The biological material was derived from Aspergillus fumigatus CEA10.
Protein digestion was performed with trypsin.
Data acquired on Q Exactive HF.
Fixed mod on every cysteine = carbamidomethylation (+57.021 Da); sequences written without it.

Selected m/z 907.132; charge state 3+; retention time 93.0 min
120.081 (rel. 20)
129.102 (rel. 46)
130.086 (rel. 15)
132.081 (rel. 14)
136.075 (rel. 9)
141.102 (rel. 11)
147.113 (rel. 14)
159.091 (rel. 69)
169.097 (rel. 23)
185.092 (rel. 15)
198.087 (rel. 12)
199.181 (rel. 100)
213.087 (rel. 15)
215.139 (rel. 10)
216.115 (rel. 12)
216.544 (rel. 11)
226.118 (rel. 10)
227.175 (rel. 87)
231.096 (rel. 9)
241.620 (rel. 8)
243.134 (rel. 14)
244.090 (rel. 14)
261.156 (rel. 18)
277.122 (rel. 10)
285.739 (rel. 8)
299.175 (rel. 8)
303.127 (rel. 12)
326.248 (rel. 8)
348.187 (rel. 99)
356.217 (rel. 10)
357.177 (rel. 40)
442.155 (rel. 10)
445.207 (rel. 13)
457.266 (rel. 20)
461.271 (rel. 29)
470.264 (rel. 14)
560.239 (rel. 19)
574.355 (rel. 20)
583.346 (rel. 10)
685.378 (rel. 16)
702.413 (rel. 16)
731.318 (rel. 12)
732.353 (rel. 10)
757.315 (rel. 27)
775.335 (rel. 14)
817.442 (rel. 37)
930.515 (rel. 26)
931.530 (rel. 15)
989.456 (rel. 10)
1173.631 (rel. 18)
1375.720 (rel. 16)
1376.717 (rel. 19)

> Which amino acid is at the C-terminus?
Lysine [K].

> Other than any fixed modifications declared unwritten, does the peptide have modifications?
Modifications to report: none.

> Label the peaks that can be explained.
120.081 = imm F | 129.102 = y1-H2O | 130.086 = y1-NH3 | 141.102 = internal PA-CO | 147.113 = y1 | 159.091 = imm W | 169.097 = internal PA | 199.181 = a2 | 213.087 = internal ET-H2O | 215.139 = internal TI | 227.175 = b2 | 231.096 = internal ET | 243.134 = internal LE | 261.156 = y2 | 348.187 = y3 | 356.217 = b3 | 357.177 = internal LDQ | 445.207 = internal PAFE | 457.266 = b4 | 461.271 = y4 | 470.264 = internal LDQL | 574.355 = y5 | 702.413 = y6 | 817.442 = y7 | 930.515 = y8 | 1173.631 = y10 | 1375.720 = y12 | 1376.717 = y12 isotope

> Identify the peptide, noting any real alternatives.
LLETPAFEDNTITTGWLDQLISNK
Certainty: confident, 99%